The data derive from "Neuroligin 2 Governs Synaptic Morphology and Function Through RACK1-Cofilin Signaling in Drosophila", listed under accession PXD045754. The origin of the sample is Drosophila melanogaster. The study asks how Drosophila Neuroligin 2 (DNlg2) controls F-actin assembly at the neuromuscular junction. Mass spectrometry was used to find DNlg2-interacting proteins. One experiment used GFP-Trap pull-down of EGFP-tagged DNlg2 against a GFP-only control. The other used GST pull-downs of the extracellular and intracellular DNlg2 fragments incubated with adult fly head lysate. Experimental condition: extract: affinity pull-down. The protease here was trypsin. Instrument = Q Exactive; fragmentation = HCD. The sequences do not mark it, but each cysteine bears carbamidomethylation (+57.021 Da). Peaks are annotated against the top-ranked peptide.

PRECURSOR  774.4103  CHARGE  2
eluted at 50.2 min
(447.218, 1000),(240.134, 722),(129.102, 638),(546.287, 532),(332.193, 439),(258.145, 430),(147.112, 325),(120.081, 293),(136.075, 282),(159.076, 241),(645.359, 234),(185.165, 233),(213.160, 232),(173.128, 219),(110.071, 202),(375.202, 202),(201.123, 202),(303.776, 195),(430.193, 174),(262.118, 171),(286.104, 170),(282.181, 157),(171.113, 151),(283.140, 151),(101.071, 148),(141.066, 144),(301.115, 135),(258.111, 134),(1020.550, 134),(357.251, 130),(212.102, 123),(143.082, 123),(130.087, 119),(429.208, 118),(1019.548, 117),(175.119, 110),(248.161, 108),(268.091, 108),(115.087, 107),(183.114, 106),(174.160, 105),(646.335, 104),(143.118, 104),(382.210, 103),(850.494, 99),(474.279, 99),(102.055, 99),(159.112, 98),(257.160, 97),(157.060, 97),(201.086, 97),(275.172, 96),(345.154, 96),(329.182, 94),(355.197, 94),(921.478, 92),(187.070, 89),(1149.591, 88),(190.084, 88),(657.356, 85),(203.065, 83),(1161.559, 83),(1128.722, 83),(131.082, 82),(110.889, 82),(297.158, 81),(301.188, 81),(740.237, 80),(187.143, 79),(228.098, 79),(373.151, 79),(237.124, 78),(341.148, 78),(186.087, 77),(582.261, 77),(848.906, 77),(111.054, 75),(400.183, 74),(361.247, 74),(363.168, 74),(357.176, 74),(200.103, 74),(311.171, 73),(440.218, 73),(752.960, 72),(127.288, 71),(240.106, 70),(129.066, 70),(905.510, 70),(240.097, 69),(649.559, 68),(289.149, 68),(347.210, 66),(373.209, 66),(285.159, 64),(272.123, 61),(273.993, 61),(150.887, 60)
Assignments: 147.112 [y1+ +K], 275.172 [y2+ +Q], 332.193 [y3+ +G], 447.218 [y4+ +N(deam)], 546.287 [y5+ +V], 645.359 [y6+ +V], 905.510 [y8+ +FL], 1019.548 [y10+ +GG], 159.076 [b2+ +GT], 258.145 [b3+ +V], 329.182 [b4+ +A], 129.102 [y1-H2O+], 130.087 [y1-NH3+], 257.160 [y2-H2O+], 429.208 [y4-H2O+], 430.193 [y4-NH3+], 141.066 [b2-H2O+], 240.134 [b3-H2O+], 311.171 [b4-H2O+], 382.210 [b5-H2O+], 131.082 [a2+], 301.188 [a4+], 262.118 [internal GGF], 272.123 [internal AAE], 301.115 [internal N(deam)GQ], 375.202 [internal GGFL], 400.183 [internal VN(deam)GQ], 101.071 [immonium Q], 102.055 [immonium E], 120.081 [immonium F], 1020.550 [y10+ iso1]
Best match: GTVAAEGGFLVVN(deam)GQK
Confidence: firm
Other candidates: -
Theoretical neutral mass: 1546.7991 Da; Bonds covered: 11 of 15; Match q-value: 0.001; Measured neutral mass: 1546.806 Da